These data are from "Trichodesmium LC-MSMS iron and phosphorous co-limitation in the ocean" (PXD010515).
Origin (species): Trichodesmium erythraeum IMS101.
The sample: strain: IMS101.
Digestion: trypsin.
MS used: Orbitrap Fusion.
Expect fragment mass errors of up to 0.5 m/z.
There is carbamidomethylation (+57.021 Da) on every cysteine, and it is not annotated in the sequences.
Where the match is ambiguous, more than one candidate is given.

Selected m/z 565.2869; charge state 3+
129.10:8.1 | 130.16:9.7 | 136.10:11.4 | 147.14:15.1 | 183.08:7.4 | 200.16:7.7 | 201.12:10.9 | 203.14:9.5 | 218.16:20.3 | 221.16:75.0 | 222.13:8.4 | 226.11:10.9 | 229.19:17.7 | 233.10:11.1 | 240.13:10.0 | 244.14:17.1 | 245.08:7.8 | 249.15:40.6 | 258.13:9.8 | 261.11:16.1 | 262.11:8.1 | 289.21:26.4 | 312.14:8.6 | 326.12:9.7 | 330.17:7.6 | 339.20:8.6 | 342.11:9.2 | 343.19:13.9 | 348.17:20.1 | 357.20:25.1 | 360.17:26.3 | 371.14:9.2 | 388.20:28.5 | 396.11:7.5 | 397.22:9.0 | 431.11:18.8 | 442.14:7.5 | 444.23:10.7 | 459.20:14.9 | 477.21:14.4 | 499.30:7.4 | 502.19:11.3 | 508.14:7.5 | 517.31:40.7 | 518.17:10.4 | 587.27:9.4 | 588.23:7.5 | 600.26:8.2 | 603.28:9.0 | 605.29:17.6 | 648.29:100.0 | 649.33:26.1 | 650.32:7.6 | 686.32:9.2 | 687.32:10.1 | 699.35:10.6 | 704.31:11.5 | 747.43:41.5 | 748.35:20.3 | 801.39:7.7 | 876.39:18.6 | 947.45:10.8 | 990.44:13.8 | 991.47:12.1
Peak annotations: 129.10 [y1-H2O], 147.14 [y1], 200.16 [y2-H2O], 201.12 [y2-NH3], 218.16 [y2], 221.16 [a2], 249.15 [b2], 289.21 [y3], 330.17 [b3-H2O], 348.17 [b3], 388.20 [y4], 459.20 [b4-H2O], 477.21 [b4], 499.30 [y5-H2O], 517.31 [y5], 518.17 [y5 iso1], 587.27 [b5-H2O], 605.29 [b5], 648.29 [y6], 649.33 [y6 iso1], 686.32 [b6-H2O], 687.32 [b6-NH3], 704.31 [b6], 747.43 [y7], 748.35 [y7 iso1], 801.39 [b7-NH3], 876.39 [y8], 947.45 [b8], 990.44 [y9]
Candidates, best first:
1. TFVEQVNEVMEVAAK (prob. 99%)
Mass error: -0.2 ppm
Backbone bonds with an ion: 13 of 14
Protein match: Glyceraldehyde-3-phosphate dehydrogenase (Tery_4030, Q10XH6)
Location: 255-269
Observed mass: 1692.839 Da
Order taken from the database: T1-F2